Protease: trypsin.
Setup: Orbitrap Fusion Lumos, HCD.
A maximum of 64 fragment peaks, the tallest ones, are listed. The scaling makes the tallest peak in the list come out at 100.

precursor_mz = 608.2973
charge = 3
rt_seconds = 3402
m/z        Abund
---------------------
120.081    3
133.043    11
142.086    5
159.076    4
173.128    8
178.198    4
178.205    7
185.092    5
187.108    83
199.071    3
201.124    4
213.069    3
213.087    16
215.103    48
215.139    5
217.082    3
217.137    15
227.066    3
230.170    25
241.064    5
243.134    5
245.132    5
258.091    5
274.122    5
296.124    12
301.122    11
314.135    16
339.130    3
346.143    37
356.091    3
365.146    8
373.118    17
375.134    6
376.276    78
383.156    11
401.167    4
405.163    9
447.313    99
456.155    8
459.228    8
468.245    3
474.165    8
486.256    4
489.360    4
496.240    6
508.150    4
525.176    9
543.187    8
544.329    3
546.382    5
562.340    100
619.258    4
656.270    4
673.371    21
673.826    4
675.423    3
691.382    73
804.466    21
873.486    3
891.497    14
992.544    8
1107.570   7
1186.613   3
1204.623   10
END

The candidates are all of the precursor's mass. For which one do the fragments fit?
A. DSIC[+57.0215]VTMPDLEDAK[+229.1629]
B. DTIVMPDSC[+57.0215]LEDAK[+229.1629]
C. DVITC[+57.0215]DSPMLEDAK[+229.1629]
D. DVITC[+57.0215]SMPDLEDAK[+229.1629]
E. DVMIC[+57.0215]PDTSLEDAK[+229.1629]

DVMIC[+57.0215]PDTSLEDAK[+229.1629], listed as E.

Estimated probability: 0.99
Matched peaks:
* 376.276 = y1
* 447.313 = y2
* 562.340 = y3
* 691.382 = y4
* 804.466 = y5
* 891.497 = y6
* 992.544 = y7
* 1107.570 = y8
* 1204.623 = y9
* 215.103 = b2
* 346.143 = b3
* 459.228 = b4
* 619.258 = b5
* 544.329 = y3-H2O
* 673.371 = y4-H2O
* 873.486 = y6-H2O
* 1186.613 = y9-H2O
* 673.826 = y10-H2O++
* 187.108 = a2
* 173.128 = int. SL-CO
* 185.092 = int. PD-CO
* 199.071 = int. DT-H2O
* 201.124 = int. SL
* 213.087 = int. PD
* 215.139 = int. LE-CO
* 217.082 = int. DT
* 217.137 = int. MI-CO
* 243.134 = int. LE
* 245.132 = int. MI
* 258.091 = int. C[+57.0215]P
* 274.122 = int. IC[+57.0215]
* 296.124 = int. PDT-H2O
* 314.135 = int. PDT
* 373.118 = int. C[+57.0215]PD
* 401.167 = int. PDTS
* 405.163 = int. MIC[+57.0215]
* 474.165 = int. C[+57.0215]PDT
* 133.043 = immonium C(cam)
* 230.170 = tag ion